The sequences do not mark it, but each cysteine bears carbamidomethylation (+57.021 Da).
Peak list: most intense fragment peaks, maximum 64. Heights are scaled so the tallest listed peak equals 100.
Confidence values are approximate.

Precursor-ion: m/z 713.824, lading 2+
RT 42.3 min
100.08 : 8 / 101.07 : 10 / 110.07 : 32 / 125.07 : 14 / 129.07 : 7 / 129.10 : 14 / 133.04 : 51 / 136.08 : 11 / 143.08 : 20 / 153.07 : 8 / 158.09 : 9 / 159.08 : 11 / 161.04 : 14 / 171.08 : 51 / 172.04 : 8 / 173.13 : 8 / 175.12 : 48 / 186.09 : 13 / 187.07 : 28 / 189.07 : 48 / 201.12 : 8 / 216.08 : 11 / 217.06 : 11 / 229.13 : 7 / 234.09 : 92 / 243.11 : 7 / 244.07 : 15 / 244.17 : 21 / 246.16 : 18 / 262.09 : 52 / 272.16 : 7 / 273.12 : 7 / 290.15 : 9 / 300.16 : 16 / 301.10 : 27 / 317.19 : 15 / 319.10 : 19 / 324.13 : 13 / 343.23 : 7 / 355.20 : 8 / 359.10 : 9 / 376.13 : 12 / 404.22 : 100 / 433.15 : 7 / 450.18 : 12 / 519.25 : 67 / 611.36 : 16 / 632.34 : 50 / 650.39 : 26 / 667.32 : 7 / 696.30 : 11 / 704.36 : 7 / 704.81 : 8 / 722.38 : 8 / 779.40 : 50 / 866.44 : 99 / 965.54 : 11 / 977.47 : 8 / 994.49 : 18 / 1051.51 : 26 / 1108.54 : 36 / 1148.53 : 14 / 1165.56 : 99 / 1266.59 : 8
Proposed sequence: CTGGGQSFIDSAAR, probability 0.99
Mods: only the fixed ones | Chemical formula: C57H91N19O22S | Bonds covered: 12 of 13 | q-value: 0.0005 | Cleavage: one end was not made by the enzyme | Order not shown by the fragments: C1-T2
Fragment matches: immonium Q = 101.07, a1 = 133.04, int(AA) = 143.08, y1-NH3 = 158.09, int(TG) = 159.08, y1 = 175.12, int(GQ) = 186.09, y2-NH3 = 229.13, a2 = 234.09, int(GGQ) = 243.11, b2-H2O = 244.07, y2 = 246.16, b2 = 262.09, int(GQS) = 273.12, b3-H2O = 301.10, y3 = 317.19, b3 = 319.10, b4 = 376.13, y4 = 404.22, b5 = 433.15, y5 = 519.25, y6 = 632.34, precursor-H2O²⁺ = 704.81, y7 = 779.40, y8 = 866.44, y9-NH3 = 977.47, y9 = 994.49, y10 = 1051.51, y11 = 1108.54, y12-NH3 = 1148.53, y12 = 1165.56

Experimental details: The protease used was trypsin. Acquired on Q Exactive HF with HCD.